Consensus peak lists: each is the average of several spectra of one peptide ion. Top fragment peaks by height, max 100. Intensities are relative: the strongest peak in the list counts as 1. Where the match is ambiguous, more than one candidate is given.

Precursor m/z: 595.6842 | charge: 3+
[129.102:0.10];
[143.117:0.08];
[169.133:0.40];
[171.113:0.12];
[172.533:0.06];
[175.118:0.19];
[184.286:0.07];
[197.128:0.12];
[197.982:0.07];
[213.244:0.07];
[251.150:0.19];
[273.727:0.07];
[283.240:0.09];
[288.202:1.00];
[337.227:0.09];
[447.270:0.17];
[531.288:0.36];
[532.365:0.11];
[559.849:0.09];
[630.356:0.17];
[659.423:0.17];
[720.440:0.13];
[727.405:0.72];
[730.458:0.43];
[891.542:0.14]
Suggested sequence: PVLHLVALNTPVAGDIR (0.99)
Elemental formula: C81H137N23O22 | Calculated monoisotopic mass: 1784.0309 Da | Explained intensity: 79% | Cleavages seen: 9 of 16 | Organism: Mus musculus | Stretches of unproven order: P1-V2, L3-H4, L5-V6, L8-T10, A13-D15
Peaks accounted for: 288.202 y2, 727.405 y7, 730.458 b7, 169.133 a2, 531.288 y5, 251.150 internal-LH, 175.118 y1, 630.356 y6, 659.423 b6, 447.270 b4, 171.113 internal-VA, 197.128 b2, 143.117 internal-VA-28

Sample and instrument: Derived from Mus musculus. Precursor fragmentation: HCD.